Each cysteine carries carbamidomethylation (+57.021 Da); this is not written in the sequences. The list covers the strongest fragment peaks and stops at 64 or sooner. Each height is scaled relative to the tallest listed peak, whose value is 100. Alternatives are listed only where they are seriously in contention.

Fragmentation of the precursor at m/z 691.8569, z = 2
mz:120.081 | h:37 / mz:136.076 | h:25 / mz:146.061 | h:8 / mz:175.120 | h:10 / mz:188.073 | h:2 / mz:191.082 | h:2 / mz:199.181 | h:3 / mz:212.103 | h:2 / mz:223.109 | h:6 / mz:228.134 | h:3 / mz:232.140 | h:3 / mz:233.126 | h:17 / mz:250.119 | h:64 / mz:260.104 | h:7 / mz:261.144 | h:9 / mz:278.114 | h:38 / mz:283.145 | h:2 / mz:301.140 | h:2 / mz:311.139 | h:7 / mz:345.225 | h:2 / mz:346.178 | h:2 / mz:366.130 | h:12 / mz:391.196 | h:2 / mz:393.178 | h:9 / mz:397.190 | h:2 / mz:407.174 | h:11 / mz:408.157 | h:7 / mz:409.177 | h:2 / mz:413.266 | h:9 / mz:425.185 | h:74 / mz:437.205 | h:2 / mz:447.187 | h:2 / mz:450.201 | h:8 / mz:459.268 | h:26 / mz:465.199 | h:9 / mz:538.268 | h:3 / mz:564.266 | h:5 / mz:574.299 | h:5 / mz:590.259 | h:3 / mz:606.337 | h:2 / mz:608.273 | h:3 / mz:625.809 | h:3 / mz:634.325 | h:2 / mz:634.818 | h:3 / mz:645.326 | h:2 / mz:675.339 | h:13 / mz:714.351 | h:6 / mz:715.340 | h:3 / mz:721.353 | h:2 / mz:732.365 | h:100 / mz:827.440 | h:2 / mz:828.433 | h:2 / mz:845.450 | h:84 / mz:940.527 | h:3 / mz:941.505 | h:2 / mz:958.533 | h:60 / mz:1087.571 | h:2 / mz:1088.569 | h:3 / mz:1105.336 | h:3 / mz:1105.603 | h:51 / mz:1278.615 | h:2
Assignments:
175.120 → y1 +R
232.140 → y2 +G
345.225 → y3 +L
459.268 → y4 +N
574.299 → y5 +D
675.339 → y6 +T
732.365 → y7 +G
845.450 → y8 +L
958.533 → y9 +L
1105.603 → y10 +F
278.114 → b2 +NY
425.185 → b3 +F
538.268 → b4 +L
714.351 → y7-H2O
715.340 → y7-NH3
827.440 → y8-H2O
940.527 → y9-H2O
941.505 → y9-NH3
1088.569 → y10-NH3
260.104 → b2-H2O
407.174 → b3-H2O
408.157 → b3-NH3
634.325 → b5-NH3
250.119 → a2
397.190 → a3
228.134 → int NL
283.145 → int YF-CO
311.139 → int YF
120.081 → imm. F
136.076 → imm. Y
Assignment: NYFLLGTDNLGR
Estimated probability: 0.99
Formula: C62H95N17O19 | Monoisotopic mass: 1381.6990 Da | Mass error: +0.2 ppm | Share of listed intensity explained: 83% | Cleavages seen: 10 of 11 | Taxon: Brucella abortus | Stretches of unproven order: N1-Y2

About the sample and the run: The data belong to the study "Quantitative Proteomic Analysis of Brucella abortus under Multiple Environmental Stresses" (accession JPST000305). Source species: Brucella abortus. The sample: strain: 104-M; material: cells. The digest was prepared with trypsin. Run on Q Exactive.